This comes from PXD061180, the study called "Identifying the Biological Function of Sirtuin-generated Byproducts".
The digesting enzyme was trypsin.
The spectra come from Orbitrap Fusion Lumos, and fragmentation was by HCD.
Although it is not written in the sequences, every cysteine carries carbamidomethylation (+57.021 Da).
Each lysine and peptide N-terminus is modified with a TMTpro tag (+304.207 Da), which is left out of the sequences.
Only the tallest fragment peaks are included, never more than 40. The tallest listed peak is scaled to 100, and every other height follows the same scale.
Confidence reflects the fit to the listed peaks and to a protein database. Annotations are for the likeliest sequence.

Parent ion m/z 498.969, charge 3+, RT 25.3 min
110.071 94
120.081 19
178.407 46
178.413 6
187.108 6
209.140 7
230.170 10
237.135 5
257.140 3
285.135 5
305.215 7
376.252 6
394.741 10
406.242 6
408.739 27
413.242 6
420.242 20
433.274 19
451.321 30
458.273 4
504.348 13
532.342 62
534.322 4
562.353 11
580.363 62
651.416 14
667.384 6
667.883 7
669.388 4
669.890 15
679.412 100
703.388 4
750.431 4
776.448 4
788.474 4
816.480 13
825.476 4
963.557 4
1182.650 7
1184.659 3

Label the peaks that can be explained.
110.071 -> immonium H; 120.081 -> immonium F; 209.140 -> int. HV-CO; 237.135 -> int. HV; 257.140 -> int. FH-CO; 285.135 -> int. FH; 305.215 -> intact tag; 376.252 -> b1; 408.739 -> b5++; 433.274 -> b2; 451.321 -> y1; 458.273 -> b6++; 504.348 -> a3; 532.342 -> b3; 562.353 -> y2-H2O; 580.363 -> y2; 651.416 -> a4; 679.412 -> b4; 963.557 -> y5

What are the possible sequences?
AGVFHVEK
Confidence: almost certain, 99%

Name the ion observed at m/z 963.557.
Peak at m/z 963.557, assigned y5: the last 5 residues (FHVEK), charge 1+.